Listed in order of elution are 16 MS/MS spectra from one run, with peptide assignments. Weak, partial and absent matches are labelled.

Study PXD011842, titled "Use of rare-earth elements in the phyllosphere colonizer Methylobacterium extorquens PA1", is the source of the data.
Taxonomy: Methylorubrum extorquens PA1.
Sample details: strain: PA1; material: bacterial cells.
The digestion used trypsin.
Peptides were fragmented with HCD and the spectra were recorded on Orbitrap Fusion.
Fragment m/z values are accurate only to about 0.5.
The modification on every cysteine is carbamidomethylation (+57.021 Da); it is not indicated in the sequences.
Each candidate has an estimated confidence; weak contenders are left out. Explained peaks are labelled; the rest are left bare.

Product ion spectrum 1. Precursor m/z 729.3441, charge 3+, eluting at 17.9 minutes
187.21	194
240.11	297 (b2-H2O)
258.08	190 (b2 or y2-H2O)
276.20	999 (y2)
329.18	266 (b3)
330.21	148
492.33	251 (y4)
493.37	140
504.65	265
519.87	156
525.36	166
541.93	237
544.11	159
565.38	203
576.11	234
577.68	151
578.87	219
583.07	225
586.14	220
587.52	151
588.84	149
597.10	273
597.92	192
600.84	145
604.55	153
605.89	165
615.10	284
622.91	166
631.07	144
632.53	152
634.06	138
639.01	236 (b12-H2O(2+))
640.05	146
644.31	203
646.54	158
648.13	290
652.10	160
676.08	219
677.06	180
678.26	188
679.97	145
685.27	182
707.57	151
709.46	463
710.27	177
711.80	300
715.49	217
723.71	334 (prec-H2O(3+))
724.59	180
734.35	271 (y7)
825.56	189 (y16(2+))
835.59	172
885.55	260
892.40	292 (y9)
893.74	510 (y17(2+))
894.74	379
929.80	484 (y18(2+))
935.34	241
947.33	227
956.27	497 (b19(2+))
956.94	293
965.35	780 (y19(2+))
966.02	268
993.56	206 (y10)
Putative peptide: [Carbamyl]-TIAAHREGEGQTGTGGQTDTR
Confidence: 0.75

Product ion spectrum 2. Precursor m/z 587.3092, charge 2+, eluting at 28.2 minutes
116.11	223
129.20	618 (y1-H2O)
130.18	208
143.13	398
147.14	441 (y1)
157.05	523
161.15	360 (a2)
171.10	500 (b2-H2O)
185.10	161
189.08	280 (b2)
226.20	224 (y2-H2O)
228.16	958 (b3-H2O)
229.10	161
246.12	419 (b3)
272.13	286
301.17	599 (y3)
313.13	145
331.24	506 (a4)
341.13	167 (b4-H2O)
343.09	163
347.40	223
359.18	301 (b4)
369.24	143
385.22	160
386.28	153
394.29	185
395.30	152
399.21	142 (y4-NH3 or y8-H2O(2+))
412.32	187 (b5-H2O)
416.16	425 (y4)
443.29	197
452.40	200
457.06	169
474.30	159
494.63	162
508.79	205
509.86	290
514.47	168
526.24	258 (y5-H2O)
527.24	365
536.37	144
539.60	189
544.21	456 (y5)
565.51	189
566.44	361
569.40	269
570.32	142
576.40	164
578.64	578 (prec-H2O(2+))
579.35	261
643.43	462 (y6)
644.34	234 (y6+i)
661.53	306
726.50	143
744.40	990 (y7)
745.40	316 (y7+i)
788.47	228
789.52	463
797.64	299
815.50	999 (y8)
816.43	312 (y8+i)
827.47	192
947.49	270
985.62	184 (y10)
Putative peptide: STGLATVQN[Deamidated]GPK
Confidence: 0.99

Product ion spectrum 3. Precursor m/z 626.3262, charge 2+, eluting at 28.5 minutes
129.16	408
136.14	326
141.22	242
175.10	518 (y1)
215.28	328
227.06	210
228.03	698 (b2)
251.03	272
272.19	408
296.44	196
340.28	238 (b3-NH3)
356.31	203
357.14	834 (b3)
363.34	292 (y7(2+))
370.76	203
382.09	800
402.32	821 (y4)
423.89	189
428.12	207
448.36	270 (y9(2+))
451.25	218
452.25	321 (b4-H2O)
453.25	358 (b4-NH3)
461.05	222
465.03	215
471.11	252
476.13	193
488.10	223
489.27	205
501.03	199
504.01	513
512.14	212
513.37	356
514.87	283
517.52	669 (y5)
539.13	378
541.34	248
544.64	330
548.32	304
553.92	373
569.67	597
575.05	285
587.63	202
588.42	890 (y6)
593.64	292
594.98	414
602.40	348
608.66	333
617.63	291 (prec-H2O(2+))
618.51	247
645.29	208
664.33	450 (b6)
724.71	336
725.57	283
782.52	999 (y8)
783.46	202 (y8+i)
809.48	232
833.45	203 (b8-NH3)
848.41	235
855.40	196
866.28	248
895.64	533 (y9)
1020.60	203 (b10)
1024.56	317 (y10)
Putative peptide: LNELGHAN[Deamidated]GIGR
Confidence: 0.98

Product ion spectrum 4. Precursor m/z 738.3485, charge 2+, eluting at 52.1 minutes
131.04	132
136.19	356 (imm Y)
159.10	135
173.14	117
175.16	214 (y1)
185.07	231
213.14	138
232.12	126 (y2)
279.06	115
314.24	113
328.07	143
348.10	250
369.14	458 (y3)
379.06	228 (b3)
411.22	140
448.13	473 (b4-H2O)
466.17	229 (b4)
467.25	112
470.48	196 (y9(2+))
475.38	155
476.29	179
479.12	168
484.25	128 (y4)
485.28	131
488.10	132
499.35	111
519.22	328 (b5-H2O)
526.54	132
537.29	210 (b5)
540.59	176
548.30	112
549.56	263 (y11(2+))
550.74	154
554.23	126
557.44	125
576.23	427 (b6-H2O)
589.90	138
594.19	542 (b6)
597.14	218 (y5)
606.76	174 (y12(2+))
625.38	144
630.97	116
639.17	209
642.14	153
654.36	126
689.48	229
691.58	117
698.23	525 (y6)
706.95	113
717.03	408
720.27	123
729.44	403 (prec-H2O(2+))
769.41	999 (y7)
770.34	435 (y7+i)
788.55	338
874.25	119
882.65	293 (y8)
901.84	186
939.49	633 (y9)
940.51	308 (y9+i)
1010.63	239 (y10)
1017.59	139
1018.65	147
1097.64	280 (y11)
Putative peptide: [Carbamyl]-GYDSAGIATLDHGR
Confidence: 0.85

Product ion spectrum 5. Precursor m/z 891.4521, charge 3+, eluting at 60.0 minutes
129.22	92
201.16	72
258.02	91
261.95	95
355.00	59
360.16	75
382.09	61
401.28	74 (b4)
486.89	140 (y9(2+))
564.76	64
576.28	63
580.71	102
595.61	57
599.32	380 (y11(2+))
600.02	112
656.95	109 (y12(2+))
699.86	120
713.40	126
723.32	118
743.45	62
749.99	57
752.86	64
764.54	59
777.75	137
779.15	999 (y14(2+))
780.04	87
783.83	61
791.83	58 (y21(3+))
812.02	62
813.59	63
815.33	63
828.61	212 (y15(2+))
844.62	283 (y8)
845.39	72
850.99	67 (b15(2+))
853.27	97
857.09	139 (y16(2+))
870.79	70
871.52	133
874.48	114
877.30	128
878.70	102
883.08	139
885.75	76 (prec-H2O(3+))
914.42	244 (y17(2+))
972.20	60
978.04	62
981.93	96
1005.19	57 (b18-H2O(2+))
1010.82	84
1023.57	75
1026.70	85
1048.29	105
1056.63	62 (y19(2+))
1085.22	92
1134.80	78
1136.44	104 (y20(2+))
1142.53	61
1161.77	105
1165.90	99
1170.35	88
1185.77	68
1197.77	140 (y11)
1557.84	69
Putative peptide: ADITCNK[Carbamyl]NGVPFDPQKPTITSGIR
Confidence: 0.30
Other contenders: [Carbamyl]-ADITCNKNGVPFDPQKPTITSGIR 0.05

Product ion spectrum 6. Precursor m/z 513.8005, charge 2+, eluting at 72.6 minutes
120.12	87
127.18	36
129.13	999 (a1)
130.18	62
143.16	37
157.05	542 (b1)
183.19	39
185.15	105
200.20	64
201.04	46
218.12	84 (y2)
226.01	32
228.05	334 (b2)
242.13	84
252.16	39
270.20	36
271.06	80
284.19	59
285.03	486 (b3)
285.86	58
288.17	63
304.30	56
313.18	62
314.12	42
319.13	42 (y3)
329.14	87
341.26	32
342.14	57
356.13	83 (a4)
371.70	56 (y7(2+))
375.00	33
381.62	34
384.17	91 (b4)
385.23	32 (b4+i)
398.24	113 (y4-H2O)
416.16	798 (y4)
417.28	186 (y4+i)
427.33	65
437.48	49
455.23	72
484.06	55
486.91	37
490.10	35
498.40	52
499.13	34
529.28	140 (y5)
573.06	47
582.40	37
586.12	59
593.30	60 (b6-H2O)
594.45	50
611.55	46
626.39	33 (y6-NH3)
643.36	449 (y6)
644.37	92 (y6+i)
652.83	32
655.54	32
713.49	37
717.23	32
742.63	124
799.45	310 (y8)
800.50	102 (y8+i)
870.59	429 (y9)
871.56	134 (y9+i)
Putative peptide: [Carbamyl]-IAGVNIPTAK
Confidence: 0.90

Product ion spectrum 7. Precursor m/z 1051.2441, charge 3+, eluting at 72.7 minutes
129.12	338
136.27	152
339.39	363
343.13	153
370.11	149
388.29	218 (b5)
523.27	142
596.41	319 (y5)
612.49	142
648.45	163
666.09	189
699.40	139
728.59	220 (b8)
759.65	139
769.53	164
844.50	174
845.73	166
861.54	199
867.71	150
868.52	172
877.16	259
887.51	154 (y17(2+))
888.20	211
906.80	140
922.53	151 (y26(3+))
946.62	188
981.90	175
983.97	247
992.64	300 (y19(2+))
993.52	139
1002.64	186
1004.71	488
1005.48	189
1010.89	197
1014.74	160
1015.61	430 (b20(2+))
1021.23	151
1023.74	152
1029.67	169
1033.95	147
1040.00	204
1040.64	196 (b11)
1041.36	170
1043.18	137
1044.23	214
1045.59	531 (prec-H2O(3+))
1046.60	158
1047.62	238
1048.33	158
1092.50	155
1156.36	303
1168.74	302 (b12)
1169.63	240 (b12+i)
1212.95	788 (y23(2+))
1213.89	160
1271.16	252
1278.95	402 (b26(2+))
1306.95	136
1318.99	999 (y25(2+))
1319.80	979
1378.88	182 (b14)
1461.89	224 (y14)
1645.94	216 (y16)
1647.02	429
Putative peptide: AASGTKPN[Deamidated]ALQQPLKPSPELAAIVGDNPLPR
Confidence: 0.45

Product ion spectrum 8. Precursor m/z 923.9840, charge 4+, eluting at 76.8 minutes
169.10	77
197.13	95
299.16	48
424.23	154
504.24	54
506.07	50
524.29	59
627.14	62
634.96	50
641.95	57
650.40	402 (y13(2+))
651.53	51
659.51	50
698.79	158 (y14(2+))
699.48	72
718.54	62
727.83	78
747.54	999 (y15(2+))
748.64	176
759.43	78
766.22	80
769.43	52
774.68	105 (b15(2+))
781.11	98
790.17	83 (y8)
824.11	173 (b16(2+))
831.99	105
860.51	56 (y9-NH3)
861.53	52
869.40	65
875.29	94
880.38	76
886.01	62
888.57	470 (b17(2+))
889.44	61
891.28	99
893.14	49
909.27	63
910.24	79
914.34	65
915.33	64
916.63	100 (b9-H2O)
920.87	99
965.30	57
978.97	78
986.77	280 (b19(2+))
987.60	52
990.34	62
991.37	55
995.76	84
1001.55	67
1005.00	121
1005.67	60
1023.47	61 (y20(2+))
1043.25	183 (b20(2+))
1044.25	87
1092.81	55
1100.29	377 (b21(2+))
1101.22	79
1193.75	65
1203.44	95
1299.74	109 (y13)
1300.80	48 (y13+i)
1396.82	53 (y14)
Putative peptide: LPQGSAHSREDAVAQVEPVLNPPPPDLSGSPFAALK at M+1
Confidence: 0.90

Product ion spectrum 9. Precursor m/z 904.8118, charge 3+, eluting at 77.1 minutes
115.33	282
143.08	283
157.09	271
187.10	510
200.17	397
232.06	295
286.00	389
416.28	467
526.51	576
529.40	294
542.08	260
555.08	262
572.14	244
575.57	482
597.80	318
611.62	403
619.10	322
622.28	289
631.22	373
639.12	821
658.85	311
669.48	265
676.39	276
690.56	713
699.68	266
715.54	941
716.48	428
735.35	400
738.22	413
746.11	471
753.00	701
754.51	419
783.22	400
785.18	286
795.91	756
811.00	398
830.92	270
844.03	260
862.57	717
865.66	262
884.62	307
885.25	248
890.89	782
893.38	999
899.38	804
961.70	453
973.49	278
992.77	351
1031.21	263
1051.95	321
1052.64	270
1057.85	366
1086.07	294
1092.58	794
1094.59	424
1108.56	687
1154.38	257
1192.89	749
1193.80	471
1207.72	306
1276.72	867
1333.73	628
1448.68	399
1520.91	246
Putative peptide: no reliable match

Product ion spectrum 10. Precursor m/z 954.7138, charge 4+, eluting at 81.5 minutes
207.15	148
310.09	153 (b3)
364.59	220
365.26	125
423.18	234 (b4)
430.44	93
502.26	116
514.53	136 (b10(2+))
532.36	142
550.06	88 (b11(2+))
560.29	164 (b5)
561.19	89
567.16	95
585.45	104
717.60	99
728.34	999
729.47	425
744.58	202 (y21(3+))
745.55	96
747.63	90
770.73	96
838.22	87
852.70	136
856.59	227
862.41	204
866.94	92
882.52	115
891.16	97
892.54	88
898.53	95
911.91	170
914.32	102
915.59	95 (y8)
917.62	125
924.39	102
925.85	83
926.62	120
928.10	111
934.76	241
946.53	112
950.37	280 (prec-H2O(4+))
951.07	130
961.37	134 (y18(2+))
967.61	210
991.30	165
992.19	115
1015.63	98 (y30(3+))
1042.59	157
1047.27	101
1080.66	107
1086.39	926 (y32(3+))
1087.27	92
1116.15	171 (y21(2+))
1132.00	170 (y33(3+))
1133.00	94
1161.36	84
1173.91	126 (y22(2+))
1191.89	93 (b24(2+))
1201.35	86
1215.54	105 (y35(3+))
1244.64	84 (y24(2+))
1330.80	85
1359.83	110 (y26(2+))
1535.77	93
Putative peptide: DGHLHPDAIAAVMAADHGDAFGVLGPHQ[Deamidated]VAPGTWEVR
Confidence: 0.70

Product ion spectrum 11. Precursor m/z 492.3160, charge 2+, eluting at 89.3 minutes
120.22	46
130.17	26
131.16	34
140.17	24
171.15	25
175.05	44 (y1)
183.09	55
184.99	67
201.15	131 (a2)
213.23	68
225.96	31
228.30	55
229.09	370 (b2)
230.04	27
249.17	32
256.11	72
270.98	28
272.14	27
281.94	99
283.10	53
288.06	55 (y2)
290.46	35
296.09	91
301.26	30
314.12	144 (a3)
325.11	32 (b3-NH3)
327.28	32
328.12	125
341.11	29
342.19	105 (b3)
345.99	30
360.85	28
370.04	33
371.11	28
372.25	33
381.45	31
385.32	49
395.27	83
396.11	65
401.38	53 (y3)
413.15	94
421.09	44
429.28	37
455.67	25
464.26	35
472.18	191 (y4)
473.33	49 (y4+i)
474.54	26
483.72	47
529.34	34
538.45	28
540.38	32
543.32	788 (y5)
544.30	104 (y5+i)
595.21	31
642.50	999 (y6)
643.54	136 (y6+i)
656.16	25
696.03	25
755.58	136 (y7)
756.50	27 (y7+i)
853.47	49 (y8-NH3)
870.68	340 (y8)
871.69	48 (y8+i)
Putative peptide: LN[Deamidated]LVAALIR
Confidence: 0.99

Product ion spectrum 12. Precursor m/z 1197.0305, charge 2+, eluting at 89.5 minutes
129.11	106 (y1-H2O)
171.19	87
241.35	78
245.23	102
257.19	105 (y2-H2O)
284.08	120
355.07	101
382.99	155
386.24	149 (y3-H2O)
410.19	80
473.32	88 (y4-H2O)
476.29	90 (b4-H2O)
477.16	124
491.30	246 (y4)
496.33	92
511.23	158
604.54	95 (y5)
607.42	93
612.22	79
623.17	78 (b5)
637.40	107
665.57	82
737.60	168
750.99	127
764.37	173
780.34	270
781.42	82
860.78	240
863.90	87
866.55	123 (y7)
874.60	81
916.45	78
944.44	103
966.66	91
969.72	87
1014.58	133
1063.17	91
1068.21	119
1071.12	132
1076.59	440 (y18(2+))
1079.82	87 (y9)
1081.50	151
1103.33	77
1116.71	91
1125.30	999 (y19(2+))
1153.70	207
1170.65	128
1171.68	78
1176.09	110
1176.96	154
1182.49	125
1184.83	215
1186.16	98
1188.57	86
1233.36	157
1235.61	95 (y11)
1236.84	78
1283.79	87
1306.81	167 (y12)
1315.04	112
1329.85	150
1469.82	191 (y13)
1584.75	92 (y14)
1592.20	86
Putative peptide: [Carbamyl]-TPHDEWDYAGVNVMMLSEQK
Confidence: 0.85

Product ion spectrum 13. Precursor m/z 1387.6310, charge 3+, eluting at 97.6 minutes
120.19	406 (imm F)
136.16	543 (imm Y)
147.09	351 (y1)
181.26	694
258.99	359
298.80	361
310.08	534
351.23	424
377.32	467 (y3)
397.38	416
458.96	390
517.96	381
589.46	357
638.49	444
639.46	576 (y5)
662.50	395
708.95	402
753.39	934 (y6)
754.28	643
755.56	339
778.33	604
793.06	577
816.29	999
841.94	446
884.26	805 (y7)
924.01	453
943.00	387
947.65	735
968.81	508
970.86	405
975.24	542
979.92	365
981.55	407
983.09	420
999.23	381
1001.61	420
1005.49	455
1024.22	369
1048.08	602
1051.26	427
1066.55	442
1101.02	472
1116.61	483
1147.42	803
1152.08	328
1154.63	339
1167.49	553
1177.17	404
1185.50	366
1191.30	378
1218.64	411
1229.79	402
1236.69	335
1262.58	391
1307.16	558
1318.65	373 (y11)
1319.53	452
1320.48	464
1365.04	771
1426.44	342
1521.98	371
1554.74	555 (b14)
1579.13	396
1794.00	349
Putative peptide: ESYPGITVIAHPECPPDVVEASDFSGSTAMMMNYVTEK at M+1
Confidence: 0.55

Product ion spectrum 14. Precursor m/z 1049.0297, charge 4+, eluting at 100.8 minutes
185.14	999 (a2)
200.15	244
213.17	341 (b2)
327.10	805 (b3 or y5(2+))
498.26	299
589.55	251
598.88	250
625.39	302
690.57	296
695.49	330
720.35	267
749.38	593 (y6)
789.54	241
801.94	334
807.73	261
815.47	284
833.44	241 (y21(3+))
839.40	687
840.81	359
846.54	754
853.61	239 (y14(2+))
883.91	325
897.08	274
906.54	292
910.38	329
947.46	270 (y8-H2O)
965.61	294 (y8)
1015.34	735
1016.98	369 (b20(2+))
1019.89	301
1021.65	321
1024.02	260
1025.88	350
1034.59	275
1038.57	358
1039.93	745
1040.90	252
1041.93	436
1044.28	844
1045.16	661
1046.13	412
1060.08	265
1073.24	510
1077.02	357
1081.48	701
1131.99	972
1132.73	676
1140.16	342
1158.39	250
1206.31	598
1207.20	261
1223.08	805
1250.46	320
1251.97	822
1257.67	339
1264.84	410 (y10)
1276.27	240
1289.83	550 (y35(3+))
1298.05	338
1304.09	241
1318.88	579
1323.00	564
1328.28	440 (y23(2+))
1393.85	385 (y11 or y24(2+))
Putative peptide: LVNLGNATGHPSFVMSASFTNQTLAQIELWTN[Deamidated]PGKYER
Confidence: 0.70
Other contenders: LVNLGNATGHPSFVMSASFTNQTLAQIELWTNPGKYER at M+1 0.05

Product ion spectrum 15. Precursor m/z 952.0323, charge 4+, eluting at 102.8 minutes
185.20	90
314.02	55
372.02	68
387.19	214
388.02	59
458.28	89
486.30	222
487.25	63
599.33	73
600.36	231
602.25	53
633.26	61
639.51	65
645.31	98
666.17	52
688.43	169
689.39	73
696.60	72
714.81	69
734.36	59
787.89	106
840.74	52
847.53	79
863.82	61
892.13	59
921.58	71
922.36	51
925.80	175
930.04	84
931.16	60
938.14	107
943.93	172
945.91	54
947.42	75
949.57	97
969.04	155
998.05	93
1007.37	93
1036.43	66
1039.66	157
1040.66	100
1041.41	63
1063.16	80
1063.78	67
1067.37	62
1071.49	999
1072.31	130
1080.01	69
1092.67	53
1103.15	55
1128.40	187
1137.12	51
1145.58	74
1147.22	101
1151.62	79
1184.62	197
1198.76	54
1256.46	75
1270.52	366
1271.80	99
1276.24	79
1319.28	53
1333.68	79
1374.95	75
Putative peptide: unidentified

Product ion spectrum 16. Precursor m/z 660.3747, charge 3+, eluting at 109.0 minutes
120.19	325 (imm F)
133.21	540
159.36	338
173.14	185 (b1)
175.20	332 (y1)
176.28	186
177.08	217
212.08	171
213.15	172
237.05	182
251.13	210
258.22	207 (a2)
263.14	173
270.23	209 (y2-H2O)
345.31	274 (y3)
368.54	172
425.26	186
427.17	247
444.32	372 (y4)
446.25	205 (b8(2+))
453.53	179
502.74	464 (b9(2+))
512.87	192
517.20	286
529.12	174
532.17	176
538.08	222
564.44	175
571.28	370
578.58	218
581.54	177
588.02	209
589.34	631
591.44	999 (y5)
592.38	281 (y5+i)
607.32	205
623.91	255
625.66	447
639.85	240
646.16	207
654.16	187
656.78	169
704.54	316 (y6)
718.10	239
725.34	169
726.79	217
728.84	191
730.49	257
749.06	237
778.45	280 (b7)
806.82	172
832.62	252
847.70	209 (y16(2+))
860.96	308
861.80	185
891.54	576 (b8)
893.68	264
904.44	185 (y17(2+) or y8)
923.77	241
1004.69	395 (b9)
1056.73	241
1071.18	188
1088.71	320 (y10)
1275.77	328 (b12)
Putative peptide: [Carbamyl]-ELNIGHALIAEAIFVGLR
Confidence: 0.85